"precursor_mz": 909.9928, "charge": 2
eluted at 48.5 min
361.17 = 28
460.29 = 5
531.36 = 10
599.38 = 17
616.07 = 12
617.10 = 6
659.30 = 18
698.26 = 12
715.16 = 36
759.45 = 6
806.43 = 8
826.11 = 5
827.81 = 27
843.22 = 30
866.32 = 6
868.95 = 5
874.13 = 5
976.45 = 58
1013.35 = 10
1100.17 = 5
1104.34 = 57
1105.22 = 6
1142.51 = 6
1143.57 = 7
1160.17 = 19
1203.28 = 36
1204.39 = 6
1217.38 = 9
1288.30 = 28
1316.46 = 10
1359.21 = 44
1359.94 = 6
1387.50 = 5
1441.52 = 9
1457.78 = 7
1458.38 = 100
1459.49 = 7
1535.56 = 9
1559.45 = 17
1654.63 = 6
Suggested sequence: (+57.02)-STGEALVQGLM(+15.99)GAAVTLK
Confidence in the match: 0.60
Lower-ranked matches: STGE(+57.02)ALVQGLM(+15.99)GAAVTLK - 0.05; something unlisted - 0.35
These differ only in where the modification sits.
Measured neutral mass: 1817.971 Da
Peak identities (top candidate): 361.17 (y(3)) | 531.36 (y(5)) | 616.07 (b(6)) | 617.10 (b(6) iso1) | 659.30 (y(7)) | 715.16 (b(7)) | 806.43 (y(8)) | 826.11 (b(8)-NH3) | 843.22 (b(8)) | 976.45 (y(10)) | 1013.35 (b(10)) | 1104.34 (y(11)) | 1105.22 (y(11) iso1) | 1142.51 (b(11)-H2O) | 1143.57 (b(11)-NH3) | 1160.17 (b(11)) | 1203.28 (y(12)) | 1204.39 (y(12) iso1) | 1217.38 (b(12)) | 1288.30 (b(13)) | 1316.46 (y(13)) | 1359.21 (b(14)) | 1387.50 (y(14)) | 1441.52 (b(15)-NH3) | 1458.38 (b(15)) | 1459.49 (b(15) iso1) | 1559.45 (b(16)) | 1654.63 (b(17)-H2O)

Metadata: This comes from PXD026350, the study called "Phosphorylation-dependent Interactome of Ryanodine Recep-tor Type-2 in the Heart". The sample was sourced from Mus musculus. Recorded for this sample: material: heart ventricle lysate. The enzyme used for digestion was trypsin. Spectra from LTQ Orbitrap Discovery, fragmentation method CID. Expect fragment mass errors of up to 0.5 m/z.